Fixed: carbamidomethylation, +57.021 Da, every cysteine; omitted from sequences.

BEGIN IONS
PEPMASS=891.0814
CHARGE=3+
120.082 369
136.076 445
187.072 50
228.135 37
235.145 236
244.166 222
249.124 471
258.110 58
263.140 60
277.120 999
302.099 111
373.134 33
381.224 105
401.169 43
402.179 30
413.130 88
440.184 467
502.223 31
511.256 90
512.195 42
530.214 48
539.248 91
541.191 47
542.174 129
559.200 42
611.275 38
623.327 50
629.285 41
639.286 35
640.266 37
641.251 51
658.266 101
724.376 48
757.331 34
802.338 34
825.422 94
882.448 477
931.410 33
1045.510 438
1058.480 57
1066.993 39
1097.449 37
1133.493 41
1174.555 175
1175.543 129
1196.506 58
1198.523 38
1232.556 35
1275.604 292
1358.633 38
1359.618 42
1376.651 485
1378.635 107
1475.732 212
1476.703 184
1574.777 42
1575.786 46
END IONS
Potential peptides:
- FEYVQEDGEVVTTEYGTTNQHPK - confident
Modified residues: none | Chemical formula: C117H171N29O43 | Calculated mass: 2670.2086 Da | Mass error: +5.2 ppm | Backbone bonds with an ion: 15 of 22 | Measured neutral mass: 2670.222 Da
Ions assigned: imm. F 120.082; imm. Y 136.076; int. GE 187.072; int. VQ 228.135; int. YV-CO 235.145; y2 244.166; a2 249.124; int. QE 258.110; int. YV 263.140; b2 277.120; int. EDG 302.099; int. QED 373.134; y3 381.224; int. DGEV 401.169; b3 440.184; a4 511.256; b4 539.248; y5 623.327; y6 724.376; y7 825.422; y8 882.448; y9 1045.510; y19-NH3(2+) 1058.480; y19(2+) 1066.993; b9 1097.449; y10 1174.555; b10 1196.506; y11 1275.604; y12-H2O 1358.633; y12-NH3 1359.618; y12 1376.651; b12-H2O 1378.635; y13 1475.732; y14 1574.777; y14 iso1 1575.786

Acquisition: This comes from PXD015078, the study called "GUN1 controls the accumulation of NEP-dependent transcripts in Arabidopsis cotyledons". Sample from Arabidopsis thaliana. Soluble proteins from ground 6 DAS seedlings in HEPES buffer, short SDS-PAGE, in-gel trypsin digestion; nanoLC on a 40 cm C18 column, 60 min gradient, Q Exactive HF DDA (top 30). Experimental condition: strain: Col-0; genotype: wild type; material: seedlings (cotyledons); treatment: none (no lincomycin); time: 6 days after sowing; extract: soluble protein fraction. Digestion protease: trypsin.